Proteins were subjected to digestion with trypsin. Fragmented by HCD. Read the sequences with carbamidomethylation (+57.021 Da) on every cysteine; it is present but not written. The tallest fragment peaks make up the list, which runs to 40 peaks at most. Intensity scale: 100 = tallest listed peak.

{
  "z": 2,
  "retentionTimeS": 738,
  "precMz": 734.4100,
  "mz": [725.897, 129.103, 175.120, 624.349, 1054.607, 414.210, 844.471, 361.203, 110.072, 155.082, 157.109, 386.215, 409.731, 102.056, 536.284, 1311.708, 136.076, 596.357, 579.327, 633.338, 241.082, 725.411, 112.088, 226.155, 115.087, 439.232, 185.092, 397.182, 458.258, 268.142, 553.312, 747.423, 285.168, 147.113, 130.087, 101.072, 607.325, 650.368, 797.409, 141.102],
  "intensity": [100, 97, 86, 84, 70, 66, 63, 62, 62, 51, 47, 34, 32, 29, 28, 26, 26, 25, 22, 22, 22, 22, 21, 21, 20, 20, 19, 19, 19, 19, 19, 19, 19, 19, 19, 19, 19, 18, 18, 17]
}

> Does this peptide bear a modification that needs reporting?
No.

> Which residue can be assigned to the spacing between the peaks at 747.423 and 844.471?
Measured gap 97.048 versus residue mass 97.053: a match to proline (P).

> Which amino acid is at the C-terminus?
R, arginine.

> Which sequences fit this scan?
RQEPLPPPPPPSR (secure, 99%)

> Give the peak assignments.
prec-NH3++	725.897
y1+	175.120
b5+	624.349
y10+	1054.607
b3+	414.210
y8+	844.471
b6++	361.203
y1-H2O+	157.109
a3+	386.215
b7++	409.731
imm E	102.056
y5-NH3+	536.284
y12+	1311.708
a5+	596.357
y6-NH3+	633.338
prec-H2O++	725.411
imm R-NH3	112.088
y4-NH3+	439.232
internal PS	185.092
b3-NH3+	397.182
b8++	458.258
b2-NH3+	268.142
y5+	553.312
y7+	747.423
b2+	285.168
imm Q	101.072
b5-NH3+	607.325
y6+	650.368

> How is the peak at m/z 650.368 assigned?
The ion y6+ gives the peak at m/z 650.368; it corresponds to the last 6 residues (PPPPSR), charge 1+.

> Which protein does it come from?
Actin nucleation-promoting factor WAS (WAS, P42768), residues 309 to 321.

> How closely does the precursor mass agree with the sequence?
The theoretical m/z is 734.4070, which gives an error of +4.1 ppm.

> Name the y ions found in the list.
y1, y5, y6, y7, y8, y10 and y12.